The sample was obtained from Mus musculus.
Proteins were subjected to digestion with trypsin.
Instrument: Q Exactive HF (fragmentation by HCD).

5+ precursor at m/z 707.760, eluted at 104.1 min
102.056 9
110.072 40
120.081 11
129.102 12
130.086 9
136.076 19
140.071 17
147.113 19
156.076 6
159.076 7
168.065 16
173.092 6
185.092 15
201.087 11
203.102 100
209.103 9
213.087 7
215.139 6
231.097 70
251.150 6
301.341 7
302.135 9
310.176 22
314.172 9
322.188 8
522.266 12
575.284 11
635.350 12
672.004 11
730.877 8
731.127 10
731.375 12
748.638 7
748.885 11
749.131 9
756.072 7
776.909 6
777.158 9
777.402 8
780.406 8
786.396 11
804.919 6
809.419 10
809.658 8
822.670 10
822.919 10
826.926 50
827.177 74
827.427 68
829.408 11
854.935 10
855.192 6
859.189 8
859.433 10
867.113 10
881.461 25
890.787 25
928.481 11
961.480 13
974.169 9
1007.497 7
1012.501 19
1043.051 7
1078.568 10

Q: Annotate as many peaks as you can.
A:
| m/z | ion |
|---|---|
| 203.102 | a2 |
| 231.097 | b2 |
| 110.072 | imm. H |
| 890.787 | y23 3+ |
| 881.461 | y7 |
| 310.176 | y2 |
| 136.076 | imm. Y |
| 147.113 | y1 |
| 1012.501 | y8 |
| 129.102 | y1-H2O |
| 786.396 | y20 3+ |
| 829.408 | y21 3+ |
| 201.087 | EA internal |
| 672.004 | y17 3+ |
| 928.481 | y24 3+ |
| 575.284 | y9 2+ |
| 867.113 | y22 3+ |
| 314.172 | AEI internal |
| 209.103 | AH internal |
| 130.086 | y1-NH3 |
| 974.169 | y25 3+ |
| 302.135 | b3 |
| 102.056 | imm. E |
| 322.188 | IAH internal |
| 780.406 | y6 |
| 213.087 | b2-H2O |
| 1007.497 | y17 2+ |
| 215.139 | TL internal |
| 251.150 | HI internal |
| 173.092 | EA-CO internal |

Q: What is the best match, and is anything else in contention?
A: TEAEIAHIALETLEGHQRAIMAHMTVEEIYK
Certainty: secure